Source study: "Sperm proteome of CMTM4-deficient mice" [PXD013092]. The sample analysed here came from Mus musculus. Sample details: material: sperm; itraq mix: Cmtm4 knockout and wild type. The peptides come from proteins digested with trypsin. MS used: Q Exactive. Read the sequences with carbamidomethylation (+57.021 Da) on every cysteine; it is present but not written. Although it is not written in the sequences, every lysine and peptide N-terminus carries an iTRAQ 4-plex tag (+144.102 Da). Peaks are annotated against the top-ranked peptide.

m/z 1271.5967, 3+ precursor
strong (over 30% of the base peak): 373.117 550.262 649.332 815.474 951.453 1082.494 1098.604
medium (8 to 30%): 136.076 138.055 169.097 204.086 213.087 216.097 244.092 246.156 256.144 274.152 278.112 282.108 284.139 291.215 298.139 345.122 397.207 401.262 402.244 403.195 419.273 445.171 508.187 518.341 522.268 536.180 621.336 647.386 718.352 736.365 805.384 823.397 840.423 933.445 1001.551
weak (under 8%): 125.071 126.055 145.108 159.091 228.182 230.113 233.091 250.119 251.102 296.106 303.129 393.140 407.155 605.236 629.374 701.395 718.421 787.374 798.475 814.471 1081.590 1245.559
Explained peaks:
| m/z | ion |
|---|---|
| 136.076 | immonium Y |
| 145.108 | cleaved tag |
| 159.091 | immonium W |
| 169.097 | internal-PA |
| 213.087 | internal-PD |
| 216.097 | internal-SQ |
| 233.091 | internal-YS-H2O |
| 244.092 | internal-DQ |
| 246.156 | a1 |
| 250.119 | internal-NY-CO |
| 251.102 | internal-YS |
| 256.144 | internal-PW-CO |
| 274.152 | b1 |
| 278.112 | internal-NY |
| 284.139 | internal-PW |
| 291.215 | y1 |
| 298.139 | internal-PAE |
| 303.129 | internal-SSQ |
| 373.117 | internal-PDC |
| 393.140 | internal-NYD |
| 397.207 | internal-PAEV |
| 401.262 | y2-H2O |
| 402.244 | y2-NH3 |
| 403.195 | b2 |
| 407.155 | internal-YDQ |
| 419.273 | y2 |
| 518.341 | y3 |
| 522.268 | a3 |
| 536.180 | internal-PDCY |
| 550.262 | b3 |
| 621.336 | a4 |
| 629.374 | y4-H2O |
| 647.386 | y4 |
| 649.332 | b4 |
| 701.395 | y5-NH3 |
| 718.352 | b5-H2O |
| 718.421 | y5 |
| 736.365 | b5 |
| 805.384 | b6-H2O |
| 815.474 | y6 |
| 823.397 | b6 |
| 933.445 | b7-H2O |
| 951.453 | b7 |
| 1001.551 | y7 |
| 1082.494 | b8 |
| 1098.604 | y8 |
| 1245.559 | b9 |
Plausible peptides:
- EEFVSSQMYSTNYDQILPDCYPWPAEVQK [confident, 99%]
PTMs: only the fixed ones; Monoisotopic mass: 3811.7629 Da; Precursor mass error: +1.4 ppm; Share of listed intensity explained: 86%; Bond coverage: 17 of 28; Protein match: NADP-dependent malic enzyme (Me1, P06801); Residues: 537-565; Species: Mus musculus; Observed mass: 3811.768 Da